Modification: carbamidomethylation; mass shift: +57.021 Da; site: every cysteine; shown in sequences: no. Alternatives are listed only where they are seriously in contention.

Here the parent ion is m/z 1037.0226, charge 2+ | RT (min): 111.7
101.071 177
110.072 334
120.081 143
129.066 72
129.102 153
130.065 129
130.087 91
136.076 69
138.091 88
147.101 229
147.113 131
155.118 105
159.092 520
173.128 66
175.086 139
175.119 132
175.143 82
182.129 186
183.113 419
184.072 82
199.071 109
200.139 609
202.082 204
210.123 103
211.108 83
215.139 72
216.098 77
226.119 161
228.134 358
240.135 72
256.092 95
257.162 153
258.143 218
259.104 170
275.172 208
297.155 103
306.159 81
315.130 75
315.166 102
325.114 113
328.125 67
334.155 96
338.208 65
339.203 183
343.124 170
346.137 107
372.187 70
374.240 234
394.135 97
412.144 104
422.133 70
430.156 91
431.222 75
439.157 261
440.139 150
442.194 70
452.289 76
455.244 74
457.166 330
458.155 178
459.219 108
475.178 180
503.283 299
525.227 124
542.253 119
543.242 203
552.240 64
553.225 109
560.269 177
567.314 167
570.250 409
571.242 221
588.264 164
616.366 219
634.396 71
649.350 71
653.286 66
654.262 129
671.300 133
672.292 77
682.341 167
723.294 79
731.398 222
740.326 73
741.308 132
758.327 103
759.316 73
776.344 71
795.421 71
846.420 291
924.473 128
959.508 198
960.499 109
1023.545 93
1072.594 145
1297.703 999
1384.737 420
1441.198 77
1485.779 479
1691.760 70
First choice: ESGSNITSPQLLDDIEVQK
Reliability: 99%
Other contenders: none in contention
PTMs: none | Error: +1.6 ppm | Share of listed intensity explained: 61% | Protein match: CCDC113/CCDC96 coiled-coil domain-containing protein (CHLRE_03g160050v5, A0A2K3DWC0) | Residues: 415-433 | Observed mass: 2072.031 Da | Stretches of unproven order: E1-N5, P9-Q10
Annotated peaks: 101.07 (imm Q), 129.10 (y1-18), 130.09 (y1-17), 147.11 (y1), 184.07 (internal-SN-18), 199.07 (b2-18), 200.14 (internal-NI-28), 202.08 (internal-SN), 215.14 (internal-IT), 226.12 (internal-PQ), 228.13 (internal-NI), 256.09 (b3-18), 257.16 (y2-18), 258.14 (y2-17), 259.10 (internal-GSN), 275.17 (y2), 297.16 (internal-SNI-18), 315.17 (internal-SNI), 339.20 (internal-PQL), 343.12 (b4-18), 346.14 (internal-SGSN), 372.19 (internal-GSNI), 374.24 (y3), 452.29 (internal-PQLL), 457.17 (b5-18), 458.16 (b5-17), 475.18 (b5), 503.28 (y4), 560.27 (a6), 567.31 (internal-PQLLD), 570.25 (b6-18), 571.24 (b6-17), 588.26 (b6), 616.37 (y5), 649.35 (y11(2+)), 671.30 (b7-18), 672.29 (b7-17), 682.34 (internal-PQLLDD), 731.40 (y6), 758.33 (b8-18), 759.32 (b8-17), 776.34 (b8), 846.42 (y7), 959.51 (y8), 1072.59 (y9), 1297.70 (y11), 1384.74 (y12), 1485.78 (y13)

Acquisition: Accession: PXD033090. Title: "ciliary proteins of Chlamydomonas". The origin of the sample is Chlamydomonas reinhardtii. Experimental condition: strain: 21gr (CC-1690, mt+); genotype: wild type; material: cilia. Cleaved with trypsin. How were the spectra acquired? On Q Exactive HF, using HCD.